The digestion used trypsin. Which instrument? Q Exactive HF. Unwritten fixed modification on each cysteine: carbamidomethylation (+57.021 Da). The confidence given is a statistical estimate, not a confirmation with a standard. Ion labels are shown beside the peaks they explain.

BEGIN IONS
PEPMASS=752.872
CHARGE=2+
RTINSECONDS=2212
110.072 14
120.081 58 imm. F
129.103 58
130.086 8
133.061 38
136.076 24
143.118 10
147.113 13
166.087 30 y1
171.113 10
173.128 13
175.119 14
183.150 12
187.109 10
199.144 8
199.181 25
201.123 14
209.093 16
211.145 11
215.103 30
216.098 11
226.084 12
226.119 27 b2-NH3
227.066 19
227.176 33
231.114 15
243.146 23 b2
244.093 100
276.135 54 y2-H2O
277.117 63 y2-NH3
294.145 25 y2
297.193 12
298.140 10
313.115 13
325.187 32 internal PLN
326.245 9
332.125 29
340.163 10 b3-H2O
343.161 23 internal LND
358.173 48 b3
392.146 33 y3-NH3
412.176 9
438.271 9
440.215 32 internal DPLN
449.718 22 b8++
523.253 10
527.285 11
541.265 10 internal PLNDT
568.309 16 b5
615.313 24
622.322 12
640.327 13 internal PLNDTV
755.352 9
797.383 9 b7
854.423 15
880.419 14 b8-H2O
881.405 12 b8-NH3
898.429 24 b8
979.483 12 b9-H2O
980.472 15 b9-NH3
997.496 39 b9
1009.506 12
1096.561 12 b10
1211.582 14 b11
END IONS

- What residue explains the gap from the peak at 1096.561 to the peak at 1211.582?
  Taking the difference yields 115.021, in agreement with aspartate (D), residue mass 115.027.

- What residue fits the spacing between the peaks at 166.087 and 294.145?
  Gap of 128.058 observed, consistent with residue mass 128.059 for glutamine (Q).

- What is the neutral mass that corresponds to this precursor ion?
  The expression (m/z − 1.00728) × 2 evaluates to 1503.729 Da.

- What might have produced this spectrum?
  NKDPLNDTVVDQF
P(correct): 0.99

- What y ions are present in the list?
  y1 and y2.